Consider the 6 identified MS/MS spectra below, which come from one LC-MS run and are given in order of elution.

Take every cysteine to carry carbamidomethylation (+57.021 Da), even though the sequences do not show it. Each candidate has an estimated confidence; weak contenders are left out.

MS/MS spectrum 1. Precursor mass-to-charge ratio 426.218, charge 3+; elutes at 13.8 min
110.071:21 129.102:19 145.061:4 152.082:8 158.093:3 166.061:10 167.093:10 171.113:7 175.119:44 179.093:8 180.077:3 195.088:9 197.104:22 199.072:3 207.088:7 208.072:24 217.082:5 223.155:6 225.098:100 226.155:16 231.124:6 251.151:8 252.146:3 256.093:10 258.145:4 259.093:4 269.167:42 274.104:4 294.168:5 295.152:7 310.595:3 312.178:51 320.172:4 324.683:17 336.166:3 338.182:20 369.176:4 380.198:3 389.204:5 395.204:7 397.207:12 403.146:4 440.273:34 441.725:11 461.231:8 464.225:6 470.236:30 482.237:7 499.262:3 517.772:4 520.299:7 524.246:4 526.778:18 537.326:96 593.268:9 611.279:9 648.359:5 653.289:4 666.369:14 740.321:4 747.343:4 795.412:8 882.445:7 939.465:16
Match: SHLGSEEPKHR (0.99)
Matched peaks:
y1	175.119
y2	312.178
y3	440.273
y4	537.326
y4²⁺	269.167
y5	666.369
y6	795.412
y7	882.445
y7²⁺	441.725
y8	939.465
y8²⁺	470.236
y9²⁺	526.778
y10³⁺	397.207
b2	225.098
b3	338.182
b4	395.204
b5	482.237
b6	611.279
b7	740.321
y1-NH3	158.093
y2-H2O	294.168
y2-NH3	295.152
y4-NH3	520.299
y5-H2O	648.359
y5-H2O²⁺	324.683
y6-H2O²⁺	389.204
y8-H2O²⁺	461.231
y9-H2O²⁺	517.772
b2-H2O	207.088
b3-H2O	320.172
b5-H2O	464.225
b6-H2O	593.268
a2	197.104
internal-GS	145.061
internal-LG	171.113
internal-SE-H2O	199.072
internal-SE	217.082
internal-HL-CO	223.155
internal-PK	226.155
internal-HL	251.151
internal-GSE-H2O	256.093
internal-LGS	258.145
internal-EE	259.093
internal-GSE	274.104
internal-GSEE	403.146
Imm-H	110.071

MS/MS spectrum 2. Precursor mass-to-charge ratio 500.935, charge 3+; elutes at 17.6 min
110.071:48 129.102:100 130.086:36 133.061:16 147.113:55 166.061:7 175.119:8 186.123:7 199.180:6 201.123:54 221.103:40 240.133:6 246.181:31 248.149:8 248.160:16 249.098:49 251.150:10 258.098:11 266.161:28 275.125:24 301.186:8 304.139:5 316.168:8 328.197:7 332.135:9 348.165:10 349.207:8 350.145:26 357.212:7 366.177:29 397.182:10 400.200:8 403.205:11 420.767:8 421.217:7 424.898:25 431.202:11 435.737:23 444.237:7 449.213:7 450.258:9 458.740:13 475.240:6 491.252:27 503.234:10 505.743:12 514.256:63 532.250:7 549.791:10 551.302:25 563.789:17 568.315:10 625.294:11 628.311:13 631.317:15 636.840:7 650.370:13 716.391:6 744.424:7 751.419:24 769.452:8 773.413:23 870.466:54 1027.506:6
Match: N(+0.98)IHHKPGGGQVEVK (0.99)
Matched peaks:
y1	147.113
y2	246.181
y7	716.391
y8	773.413
y9	870.466
y9²⁺	435.737
y11²⁺	568.315
y12²⁺	636.840
y12³⁺	424.898
b3	366.177
b4	503.234
b5²⁺	316.168
b10	1027.506
b10²⁺	514.256
b11²⁺	563.789
b12²⁺	628.311
y1-H2O	129.102
y1-NH3	130.086
y3-H2O	357.212
b3-H2O	348.165
b10-NH3²⁺	505.743
a2	201.123
a4	475.240
internal-IH	251.150
internal-HK	266.161
internal-HH	275.125
internal-PGGGQ	397.182
Imm-H	110.071

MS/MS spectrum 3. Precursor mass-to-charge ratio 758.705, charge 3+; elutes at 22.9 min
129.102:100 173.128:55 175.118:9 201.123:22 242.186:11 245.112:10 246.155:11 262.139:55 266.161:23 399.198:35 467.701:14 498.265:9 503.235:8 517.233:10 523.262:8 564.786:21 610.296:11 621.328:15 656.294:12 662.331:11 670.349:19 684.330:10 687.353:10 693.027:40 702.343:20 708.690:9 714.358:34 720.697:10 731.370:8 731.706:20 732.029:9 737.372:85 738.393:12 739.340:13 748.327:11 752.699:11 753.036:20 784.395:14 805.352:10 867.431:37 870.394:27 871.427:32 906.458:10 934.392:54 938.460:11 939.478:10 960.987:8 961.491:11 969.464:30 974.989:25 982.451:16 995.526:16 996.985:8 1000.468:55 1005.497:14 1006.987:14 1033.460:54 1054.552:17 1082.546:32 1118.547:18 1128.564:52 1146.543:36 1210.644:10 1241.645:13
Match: TVEM(+15.99)RDGEVIKESKQEHKD (0.99)
Matched peaks:
y2	262.139
y3	399.198
y5	656.294
y6	784.395
y7	871.427
y8	1000.468
y9	1128.564
y9²⁺	564.786
y10	1241.645
y10²⁺	621.328
b2	201.123
b6	748.327
b7	805.352
b8	934.392
b8²⁺	467.701
b9	1033.460
b9²⁺	517.233
b10	1146.543
b12²⁺	702.343
b16²⁺	938.460
b17²⁺	1006.987
y2-NH3	245.112
y8-H2O	982.451
b6-CH4SO	684.330
b8-CH4SO	870.394
b9-CH4SO	969.464
b10-CH4SO	1082.546
b11-CH4SO	1210.644
a2	173.128
a10	1118.547
p-CH4SO³⁺	737.372
p-H2O³⁺	752.699
p-NH3³⁺	753.036
internal-IK	242.186
internal-HK	266.161
internal-KQEH	523.262

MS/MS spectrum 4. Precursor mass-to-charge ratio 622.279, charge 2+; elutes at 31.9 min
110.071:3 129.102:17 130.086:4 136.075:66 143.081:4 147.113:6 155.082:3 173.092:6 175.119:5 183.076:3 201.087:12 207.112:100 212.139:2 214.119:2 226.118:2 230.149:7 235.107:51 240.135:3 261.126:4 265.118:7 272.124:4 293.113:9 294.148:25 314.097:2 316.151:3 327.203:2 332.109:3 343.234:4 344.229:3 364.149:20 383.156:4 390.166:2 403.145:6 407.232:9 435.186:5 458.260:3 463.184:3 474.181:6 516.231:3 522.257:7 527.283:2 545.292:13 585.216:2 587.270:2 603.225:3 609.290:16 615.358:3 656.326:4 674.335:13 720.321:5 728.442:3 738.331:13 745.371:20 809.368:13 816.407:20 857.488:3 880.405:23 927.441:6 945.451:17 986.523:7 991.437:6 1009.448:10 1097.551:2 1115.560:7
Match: AYEAAESDIM(+15.99)K (0.99)
Matched peaks:
y1	147.113
y2	294.148
y3	407.232
y4	522.257
y5	609.290
y6	738.331
y7	809.368
y8	880.405
y9	1009.448
b2	235.107
b3	364.149
b4	435.186
y1-H2O	129.102
y1-NH3	130.086
y2-CH4SO	230.149
y3-CH4SO	343.234
y4-CH4SO	458.260
y5-CH4SO	545.292
y6-CH4SO	674.335
y6-H2O	720.321
y7-CH4SO	745.371
y8-CH4SO	816.407
y9-CH4SO	945.451
y9-H2O	991.437
a2	207.112
internal-AA	143.081
internal-EA-CO	173.092
internal-EA-H2O	183.076
internal-EA	201.087
internal-IM(+15.99)	261.126
internal-YE-CO	265.118
internal-EAA	272.124
internal-YE	293.113
internal-ESD-H2O	314.097
internal-SDI	316.151
internal-ESD	332.109
internal-AESD	403.145
internal-SDIM(+15.99)	463.184
Imm-Y	136.075

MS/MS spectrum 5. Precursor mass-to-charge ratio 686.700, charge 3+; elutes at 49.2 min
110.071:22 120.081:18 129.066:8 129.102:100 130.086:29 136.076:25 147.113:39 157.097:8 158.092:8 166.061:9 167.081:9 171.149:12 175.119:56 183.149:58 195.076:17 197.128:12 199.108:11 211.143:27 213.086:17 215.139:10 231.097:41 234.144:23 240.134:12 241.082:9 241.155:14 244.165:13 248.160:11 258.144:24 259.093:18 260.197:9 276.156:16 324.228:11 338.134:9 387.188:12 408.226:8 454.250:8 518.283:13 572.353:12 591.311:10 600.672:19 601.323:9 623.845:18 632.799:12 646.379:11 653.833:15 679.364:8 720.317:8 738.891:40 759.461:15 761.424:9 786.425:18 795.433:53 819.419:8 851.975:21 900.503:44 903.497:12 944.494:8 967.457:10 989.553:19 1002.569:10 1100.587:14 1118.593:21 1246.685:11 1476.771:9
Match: Q(+0.98)EPILTEKETELKLEEK (0.99)
Matched peaks:
y1	147.113
y2	276.156
y4	518.283
y5	646.379
y6	759.461
y8	989.553
y9	1118.593
y10	1246.685
y10²⁺	623.845
y12	1476.771
y12²⁺	738.891
y13²⁺	795.433
y14²⁺	851.975
y15²⁺	900.503
y15³⁺	600.672
b2	259.093
y1-H2O	129.102
y1-NH3	130.086
y2-H2O	258.144
y3-H2O	387.188
y9-H2O	1100.587
y11-H2O²⁺	679.364
y13-H2O²⁺	786.425
b2-H2O	241.082
b3-H2O	338.134
a2	231.097
internal-PI-CO	183.149
internal-LT-H2O	197.128
internal-PI	211.143
internal-LT	215.139
internal-PIL	324.228

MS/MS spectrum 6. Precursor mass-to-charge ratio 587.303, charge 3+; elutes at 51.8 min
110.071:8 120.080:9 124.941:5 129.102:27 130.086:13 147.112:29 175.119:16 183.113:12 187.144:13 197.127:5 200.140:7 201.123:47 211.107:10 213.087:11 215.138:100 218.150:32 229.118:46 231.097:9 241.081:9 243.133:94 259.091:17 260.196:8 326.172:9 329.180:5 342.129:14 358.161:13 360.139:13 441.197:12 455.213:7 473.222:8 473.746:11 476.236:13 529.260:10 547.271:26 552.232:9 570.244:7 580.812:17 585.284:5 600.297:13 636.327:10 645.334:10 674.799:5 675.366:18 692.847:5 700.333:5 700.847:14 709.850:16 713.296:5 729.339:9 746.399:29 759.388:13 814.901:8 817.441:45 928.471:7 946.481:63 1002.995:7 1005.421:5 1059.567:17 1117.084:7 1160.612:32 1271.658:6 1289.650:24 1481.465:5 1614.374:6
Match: IEVEETIEAAKAEEAK (0.99)
Matched peaks:
y1	147.112
y2	218.150
y4	476.236
y5	547.271
y6	675.366
y7	746.399
y8	817.441
y9	946.481
y9²⁺	473.746
y10	1059.567
y11	1160.612
y11²⁺	580.812
y12	1289.650
y12²⁺	645.334
y13²⁺	709.850
y14²⁺	759.388
b2	243.133
y1-H2O	129.102
y1-NH3	130.086
y2-H2O	200.140
y2-NH3	201.123
y3-H2O	329.180
y5-H2O	529.260
y9-H2O	928.471
y12-H2O	1271.658
y12-H2O²⁺	636.327
y13-H2O²⁺	700.847
y15-H2O²⁺	814.901
a2	215.138
internal-EV-H2O	211.107
internal-ET-H2O	213.087
internal-EV	229.118
internal-ET	231.097
internal-EE-H2O	241.081
internal-EE	259.091
internal-EET-H2O	342.129
internal-EVE	358.161
internal-EET	360.139
internal-EETI	473.222

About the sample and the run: Sample source (organism): Homo sapiens. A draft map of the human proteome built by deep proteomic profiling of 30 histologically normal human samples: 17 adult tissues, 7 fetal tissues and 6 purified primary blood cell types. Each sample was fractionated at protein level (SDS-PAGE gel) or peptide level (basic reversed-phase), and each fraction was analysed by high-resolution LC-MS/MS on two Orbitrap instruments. Conditions of this sample: clinical group: histologically normal; time: adult; material: frontal cortex; extract: basic reversed-phase peptide fractionation; method: basic reversed-phase fractionation, LTQ Orbitrap Elite; fraction: 07. The peptide ions were fragmented by HCD.